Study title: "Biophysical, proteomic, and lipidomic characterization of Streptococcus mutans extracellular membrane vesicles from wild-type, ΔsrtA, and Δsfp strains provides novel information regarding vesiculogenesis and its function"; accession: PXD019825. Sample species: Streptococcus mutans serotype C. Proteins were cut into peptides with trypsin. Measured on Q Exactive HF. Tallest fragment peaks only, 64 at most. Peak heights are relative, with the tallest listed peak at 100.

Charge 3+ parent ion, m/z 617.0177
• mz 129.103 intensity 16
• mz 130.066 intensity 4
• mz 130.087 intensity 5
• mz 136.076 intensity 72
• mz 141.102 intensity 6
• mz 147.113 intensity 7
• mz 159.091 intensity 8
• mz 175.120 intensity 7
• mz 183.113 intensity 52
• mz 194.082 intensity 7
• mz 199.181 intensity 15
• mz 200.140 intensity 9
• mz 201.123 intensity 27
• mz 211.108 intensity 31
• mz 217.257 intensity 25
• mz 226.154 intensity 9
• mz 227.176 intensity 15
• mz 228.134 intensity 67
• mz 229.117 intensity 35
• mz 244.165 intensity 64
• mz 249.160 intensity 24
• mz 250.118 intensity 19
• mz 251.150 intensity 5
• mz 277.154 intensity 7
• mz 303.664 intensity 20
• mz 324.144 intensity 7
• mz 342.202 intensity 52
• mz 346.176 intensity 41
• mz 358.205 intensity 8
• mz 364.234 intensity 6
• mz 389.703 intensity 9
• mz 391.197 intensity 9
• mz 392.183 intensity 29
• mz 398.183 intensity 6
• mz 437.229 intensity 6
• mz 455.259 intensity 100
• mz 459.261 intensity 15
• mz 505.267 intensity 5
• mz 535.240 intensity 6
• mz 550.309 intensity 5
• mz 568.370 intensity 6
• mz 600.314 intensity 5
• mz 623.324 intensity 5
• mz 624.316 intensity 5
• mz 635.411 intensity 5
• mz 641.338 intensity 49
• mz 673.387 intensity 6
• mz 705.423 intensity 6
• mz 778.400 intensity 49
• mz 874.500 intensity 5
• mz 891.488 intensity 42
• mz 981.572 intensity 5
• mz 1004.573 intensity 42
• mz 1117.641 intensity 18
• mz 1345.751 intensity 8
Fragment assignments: {"147.11": "y1", "244.17": "y2", "358.21": "y3", "455.26": "y4", "641.34": "y5", "778.40": "y6", "389.70": "y6^2+", "891.49": "y7", "1004.57": "y8", "1117.64": "y9", "1345.75": "y11", "673.39": "y11^2+", "228.13": "b2", "391.20": "b3", "129.10": "y1-H2O", "130.09": "y1-NH3", "226.15": "y2-H2O", "624.32": "y5-NH3", "211.11": "b2-NH3", "200.14": "a2", "199.18": "internal-LL-CO", "201.12": "internal-LD-CO", "227.18": "internal-LL", "229.12": "internal-LD", "249.16": "internal-YL-CO", "251.15": "internal-IH", "277.15": "internal-YL", "324.14": "internal-HW", "342.20": "internal-LDL", "364.23": "internal-LIH", "392.18": "internal-YLD", "398.18": "internal-WPN", "437.23": "internal-IHW", "505.27": "internal-YLDL", "535.24": "internal-HWPN", "550.31": "internal-LIHW", "136.08": "Imm-Y", "159.09": "Imm-W"}
Proposed sequence: LNYLDLLLIHWPNPK
Match confidence: near certain
Modifications: none; Mass error: +0.8 ppm; Cleavages seen: 12 of 14; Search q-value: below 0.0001; Source protein: Aldo/keto reductase (IGS65_003940, A0AAX1K4Q6); Taxon: Streptococcus mutans; Observed mass: 1848.031 Da; Order taken from the database: L1-N2, D5-L6